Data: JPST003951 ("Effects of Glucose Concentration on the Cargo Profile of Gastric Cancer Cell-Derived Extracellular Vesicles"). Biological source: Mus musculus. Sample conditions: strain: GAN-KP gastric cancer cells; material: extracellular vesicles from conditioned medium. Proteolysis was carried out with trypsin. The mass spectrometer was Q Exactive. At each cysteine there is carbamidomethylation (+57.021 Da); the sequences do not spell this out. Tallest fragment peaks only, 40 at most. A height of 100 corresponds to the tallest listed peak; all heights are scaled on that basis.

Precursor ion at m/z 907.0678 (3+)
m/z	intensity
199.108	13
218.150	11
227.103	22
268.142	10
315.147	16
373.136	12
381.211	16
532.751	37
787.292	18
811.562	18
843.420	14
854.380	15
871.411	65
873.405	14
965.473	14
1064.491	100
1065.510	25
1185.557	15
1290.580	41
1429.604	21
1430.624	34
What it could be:
- QREPTMQWQEDPEPEDENVYAK: highly likely, 90%
Molecular formula: C116H171N31O43S | Calculated monoisotopic mass: 2718.1868 Da | Share of listed intensity explained: 77% | Protein match: NADH dehydrogenase [ubiquinone] 1 beta subcomplex subunit 11, mitochondrial (Ndufb11, O09111) | Position in protein: 46-67 | Organism: Mus musculus | Observed mass: 2718.182 Da
Peak assignments:
m/z 199.108: PT internal
m/z 218.150: y2
m/z 227.103: EP internal
m/z 268.142: b2-NH3
m/z 315.147: QW internal
m/z 373.136: QED internal
m/z 381.211: y3
m/z 532.751: y9++
m/z 843.420: a7
m/z 854.380: b7-NH3
m/z 871.411: b7
m/z 1064.491: y9
m/z 1185.557: b9
m/z 1290.580: y11
m/z 1429.604: b11